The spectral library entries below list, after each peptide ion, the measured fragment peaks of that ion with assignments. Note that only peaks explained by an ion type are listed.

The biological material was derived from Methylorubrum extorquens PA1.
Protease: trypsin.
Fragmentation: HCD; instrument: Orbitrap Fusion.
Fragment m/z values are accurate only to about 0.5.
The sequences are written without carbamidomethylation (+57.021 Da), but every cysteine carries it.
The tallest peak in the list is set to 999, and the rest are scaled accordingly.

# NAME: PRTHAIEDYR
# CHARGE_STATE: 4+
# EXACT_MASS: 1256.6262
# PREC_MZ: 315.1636
M/Z | Int. | ion
110.19 | 52 | imm. H
136.12 | 641 | imm. Y
175.12 | 770 | y1
246.68 | 808 | b4++
254.13 | 112 | b2
282.25 | 611 | b5++
338.25 | 999 | y2
453.25 | 108 | y3
464.34 | 152 | a4
492.36 | 727 | b4
493.34 | 148 | b4 isotope
563.41 | 545 | b5
564.42 | 212 | b5 isotope
Confidence: 0.99

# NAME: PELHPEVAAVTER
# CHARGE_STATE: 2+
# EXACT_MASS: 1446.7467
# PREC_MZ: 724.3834
M/Z | Int. | ion
175.10 | 97 | y1
227.17 | 119 | b2
340.26 | 103 | b3
437.35 | 80 | b8++
449.33 | 224 | a4
459.38 | 75 | b4-H2O
477.33 | 456 | b4
478.39 | 45 | b4 isotope
554.93 | 279 | y10++
611.45 | 242 | y11++
715.66 | 150 | precursor-H2O++
745.63 | 47 | y7
802.53 | 44 | b7
874.64 | 55 | y8
971.66 | 999 | y9
972.66 | 171 | y9 isotope
1108.67 | 68 | y10
Confidence: 0.99

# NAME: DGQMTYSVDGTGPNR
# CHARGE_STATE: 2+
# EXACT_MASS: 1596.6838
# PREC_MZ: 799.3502
M/Z | Int. | ion
136.06 | 386 | imm. Y
283.04 | 274 | b3-H2O
284.19 | 334 | b3-NH3
301.11 | 530 | b3
386.30 | 279 | y3
443.24 | 270 | y4
716.42 | 722 | y7
790.51 | 999 | precursor-H2O++
864.36 | 271 | b8-H2O
902.66 | 365 | y9
1065.54 | 303 | y10
Confidence: 0.95

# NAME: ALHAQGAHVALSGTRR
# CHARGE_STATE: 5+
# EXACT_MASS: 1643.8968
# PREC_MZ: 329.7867
M/Z | Int. | ion
110.16 | 465 | imm. H
157.08 | 224 | a2 or y1-H2O
175.08 | 396 | y1
185.12 | 67 | b2
304.26 | 67 | b3-H2O
322.15 | 104 | b3
332.99 | 356 | y9+++
345.34 | 193 | y6++
356.77 | 97 | y10+++
380.75 | 730 | y7++
430.52 | 999 | y8++
472.36 | 112 | y4-NH3
499.01 | 221 | y9++
534.57 | 101 | y10++
562.92 | 268 | y11++
576.49 | 82 | y5
Confidence: 0.99